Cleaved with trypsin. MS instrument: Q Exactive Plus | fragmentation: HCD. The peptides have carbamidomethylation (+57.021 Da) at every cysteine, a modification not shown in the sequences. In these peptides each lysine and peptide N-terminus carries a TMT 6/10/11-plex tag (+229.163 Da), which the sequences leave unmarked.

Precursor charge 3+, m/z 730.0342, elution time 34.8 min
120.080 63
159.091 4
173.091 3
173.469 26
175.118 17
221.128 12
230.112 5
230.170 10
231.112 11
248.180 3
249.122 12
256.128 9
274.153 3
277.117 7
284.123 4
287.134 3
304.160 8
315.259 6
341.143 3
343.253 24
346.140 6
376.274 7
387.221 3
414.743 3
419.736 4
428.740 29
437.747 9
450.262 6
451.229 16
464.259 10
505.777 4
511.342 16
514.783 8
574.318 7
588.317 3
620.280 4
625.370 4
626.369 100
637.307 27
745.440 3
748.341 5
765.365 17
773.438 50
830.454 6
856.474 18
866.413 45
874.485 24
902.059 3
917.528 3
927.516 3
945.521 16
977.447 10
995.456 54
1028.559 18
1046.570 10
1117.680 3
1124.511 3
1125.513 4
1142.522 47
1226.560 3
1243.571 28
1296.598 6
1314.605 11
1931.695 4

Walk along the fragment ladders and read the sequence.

In neutral form, the 3+ precursor at m/z 730.0342 has a mass of 2187.081 Da.

From the C-terminus, the y series, with water plus one proton (19.018) as its origin:
y1 175.118: +156.100 = R
y2 304.160: +129.042 = E
y3 451.229: +147.069 = F
y4 637.307: +186.078 = W
y5 765.365: +128.058 = Q
y6 866.413: +101.048 = T
y7 995.456: +129.043 = E
y8 1142.522: +147.066 = F
y9 1243.571: +101.049 = T
y10 1314.605: +71.034 = A
From the last y ion to the intact peptide (MH+): 873.48 = a gap, not read here

b series read N-terminus first; origin at a proton (1.007):
b1 343.253: +342.246 = L/I with the terminal +229.16
b3 511.342: +168.089 = tentatively A + P, order unknown
b4 626.369: +115.027 = D
b5 773.438: +147.069 = F
b6 874.485: +101.047 = T
b7 945.521: +71.036 = A
b8 1046.570: +101.049 = T

These singly charged ions give only part of the sequence: L[gap 168.089]DFTATFETQWFER. Any L could be I.

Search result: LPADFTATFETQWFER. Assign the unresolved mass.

168.089 Da is PA, whose residues add up to 168.090.
The whole peptide comes to 2187.084 Da, against 2187.081 measured.

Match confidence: 99%
Ion assignments: 175.118 = y1 | 304.160 = y2 | 451.229 = y3 | 637.307 = y4 | 765.365 = y5 | 866.413 = y6 | 995.456 = y7 | 1142.522 = y8 | 1243.571 = y9 | 1314.605 = y10 | 343.253 = b1 | 511.342 = b3 | 626.369 = b4 | 773.438 = b5 | 874.485 = b6 | 945.521 = b7 | 1046.570 = b8 | 287.134 = y2-NH3 | 620.280 = y4-NH3 | 748.341 = y5-NH3 | 977.447 = y7-H2O | 1124.511 = y8-H2O | 1296.598 = y10-H2O | 856.474 = b6-H2O | 927.516 = b7-H2O | 1028.559 = b8-H2O | 315.259 = a1 | 745.440 = a5 | 917.528 = a7 | 173.091 = internal TA | 221.128 = internal FT-CO | 230.112 = internal TQ | 231.112 = internal FT-H2O | 249.122 = internal FT | 277.117 = internal FE | 284.123 = internal PAD | 120.080 = imm F | 159.091 = imm W | 230.170 = whole tag | 1125.513 = y8-H2O isotope